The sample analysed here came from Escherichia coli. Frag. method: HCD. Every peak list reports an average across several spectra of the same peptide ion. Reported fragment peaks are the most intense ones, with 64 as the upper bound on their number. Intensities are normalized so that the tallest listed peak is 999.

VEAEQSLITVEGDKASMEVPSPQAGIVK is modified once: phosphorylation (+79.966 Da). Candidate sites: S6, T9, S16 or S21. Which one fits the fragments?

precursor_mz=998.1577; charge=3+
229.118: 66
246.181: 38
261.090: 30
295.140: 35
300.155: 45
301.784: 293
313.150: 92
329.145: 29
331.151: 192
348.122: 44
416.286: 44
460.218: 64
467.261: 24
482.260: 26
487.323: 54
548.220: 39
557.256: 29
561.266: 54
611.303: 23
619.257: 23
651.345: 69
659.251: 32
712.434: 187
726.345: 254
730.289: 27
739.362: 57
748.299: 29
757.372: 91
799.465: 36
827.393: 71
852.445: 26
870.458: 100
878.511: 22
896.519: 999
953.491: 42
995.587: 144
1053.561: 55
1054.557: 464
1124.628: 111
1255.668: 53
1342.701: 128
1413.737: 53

The modification must be on T9, not on S6, to fit b7 at 757.372 and b8 at 870.458. Judged by y13 at 1342.701 and y14 at 1413.737, the fit is to T9 and not to S16. The site that agrees with y9 at 896.519, y10 at 995.587 and y13 at 1342.701 is T9 and not S21. The modification is on T9: VEAEQSLIT(ph)VEGDKASMEVPSPQAGIVK.

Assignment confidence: 90%
Competing matches: VEAEQS(ph)LITVEGDKASMEVPSPQAGIVK - 10%
Assignments, assuming the first: 229.118 = b2 | 246.181 = y2 | 261.090 = internal ME | 295.140 = internal SPQ-18 | 300.155 = b3 | 313.150 = internal SPQ | 329.145 = internal AEQ | 348.122 = internal SME | 416.286 = y4 | 467.261 = internal PQAGI | 487.323 = y5 | 557.256 = b5 | 712.434 = y7 | 739.362 = b7-18 | 757.372 = b7 | 799.465 = y8 | 852.445 = b8-18 | 870.458 = b8 | 878.511 = y9-18 | 896.519 = y9 | 953.491 = b9-98 | 995.587 = y10 | 1124.628 = y11 | 1255.668 = y12 | 1342.701 = y13 | 1413.737 = y14